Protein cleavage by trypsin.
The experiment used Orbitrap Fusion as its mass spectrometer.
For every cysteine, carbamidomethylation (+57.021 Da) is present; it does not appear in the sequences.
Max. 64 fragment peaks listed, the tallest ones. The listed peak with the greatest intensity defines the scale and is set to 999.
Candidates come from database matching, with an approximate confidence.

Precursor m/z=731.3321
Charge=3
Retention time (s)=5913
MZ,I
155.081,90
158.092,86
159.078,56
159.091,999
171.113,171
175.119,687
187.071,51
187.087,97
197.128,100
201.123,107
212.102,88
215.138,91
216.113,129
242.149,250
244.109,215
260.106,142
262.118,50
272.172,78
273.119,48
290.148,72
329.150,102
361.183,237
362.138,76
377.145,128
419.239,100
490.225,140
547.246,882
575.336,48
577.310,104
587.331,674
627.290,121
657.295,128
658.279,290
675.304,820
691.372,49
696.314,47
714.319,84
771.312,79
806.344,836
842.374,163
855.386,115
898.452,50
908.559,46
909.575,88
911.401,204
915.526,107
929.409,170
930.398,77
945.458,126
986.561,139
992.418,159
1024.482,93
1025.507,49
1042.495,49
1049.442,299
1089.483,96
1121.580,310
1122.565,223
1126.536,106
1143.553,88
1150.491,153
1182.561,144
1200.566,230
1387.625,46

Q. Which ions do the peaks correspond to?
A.
- 175.119: y1
- 290.148: y2
- 361.183: y3
- 547.246: y5
- 675.304: y6
- 806.344: y7
- 992.418: y8
- 1049.442: y9
- 1150.491: y10
- 262.118: b2
- 377.145: b3
- 490.225: b4
- 627.290: b5
- 714.319: b6
- 842.374: b8
- 929.409: b9
- 1042.495: b10
- 1143.553: b11
- 1200.566: b12
- 158.092: y1-NH3
- 273.119: y2-NH3
- 657.295: y6-H2O
- 658.279: y6-NH3
- 329.150: y6-H2O²⁺
- 244.109: b2-H2O
- 696.314: b6-H2O
- 911.401: b9-H2O
- 1024.482: b10-H2O
- 1182.561: b12-H2O
- 159.078: int AS
- 187.071: int GE
- 197.128: int LT-H2O
- 201.123: int SL
- 215.138: int LT
- 260.106: int MQ
- 159.091: W immonium

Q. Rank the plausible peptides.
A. {"FNDLHSGASLTGWMQGEADR": "99%"}

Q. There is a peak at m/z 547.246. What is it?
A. The signal at m/z 547.246 is annotated y5: the last 5 residues (GEADR), charge 1+.